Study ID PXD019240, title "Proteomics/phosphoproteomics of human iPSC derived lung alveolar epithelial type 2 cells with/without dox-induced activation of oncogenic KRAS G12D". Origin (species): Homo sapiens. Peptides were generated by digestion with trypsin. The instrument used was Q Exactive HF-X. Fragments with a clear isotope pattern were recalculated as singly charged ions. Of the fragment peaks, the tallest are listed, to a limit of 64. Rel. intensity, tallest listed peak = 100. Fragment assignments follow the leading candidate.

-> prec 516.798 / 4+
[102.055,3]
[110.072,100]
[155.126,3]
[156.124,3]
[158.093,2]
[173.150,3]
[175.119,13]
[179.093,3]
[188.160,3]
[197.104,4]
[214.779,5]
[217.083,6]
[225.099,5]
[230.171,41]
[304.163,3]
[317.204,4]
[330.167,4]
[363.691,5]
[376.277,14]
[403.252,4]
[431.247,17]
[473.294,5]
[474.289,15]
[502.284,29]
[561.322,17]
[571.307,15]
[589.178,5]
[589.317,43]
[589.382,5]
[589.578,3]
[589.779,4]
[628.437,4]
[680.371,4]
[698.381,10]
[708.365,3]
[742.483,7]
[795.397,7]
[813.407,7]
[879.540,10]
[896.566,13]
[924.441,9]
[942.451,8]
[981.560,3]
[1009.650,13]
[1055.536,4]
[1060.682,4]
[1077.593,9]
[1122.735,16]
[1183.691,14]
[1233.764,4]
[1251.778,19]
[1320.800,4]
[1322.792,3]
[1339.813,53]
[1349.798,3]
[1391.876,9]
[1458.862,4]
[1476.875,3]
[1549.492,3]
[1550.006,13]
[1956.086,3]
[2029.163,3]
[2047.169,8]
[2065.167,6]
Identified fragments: 376.28 is y1 +K(+229.16), 896.57 is y5, 1009.65 is y6 +I, 1122.74 is y7 +L, 1251.78 is y8 +E, 317.20 is b1 +(+229.16)-S, 431.25 is b3 +GG, 502.28 is b4 +A, 589.32 is b5 +S, 363.69 is b6(2+) +H, 813.41 is b7 +S, 942.45 is b8 +E, 1055.54 is b9 +L, 628.44 is y3-17, 742.48 is y4-17, 879.54 is y5-17, 1233.76 is y8-18, 1320.80 is y9-18, 571.31 is b5-18, 708.37 is b6-18, 795.40 is b7-18, 924.44 is b8-18, 403.25 is a3, 474.29 is a4, 561.32 is a5, 197.10 is internal SH-28, 217.08 is internal SE, 225.10 is internal SH, 330.17 is internal SEL, 102.06 is immonium E, 110.07 is immonium H, 230.17 is intact tag
Plausible peptides:
  (+229.16)-SGGASHSELIHNLRK(+229.16) (99%)
Mods: a TMT 6/10/11-plex tag on the N-terminus and a TMT 6/10/11-plex tag on K15
Formula: C83[13C]8H152N26[15N]2O26
Theoretical neutral mass: 2063.1642 Da
Share of listed intensity explained: 68%
Backbone bonds with an ion: 10 of 14
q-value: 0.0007
Organism: Homo sapiens
Measured neutral mass: 2063.163 Da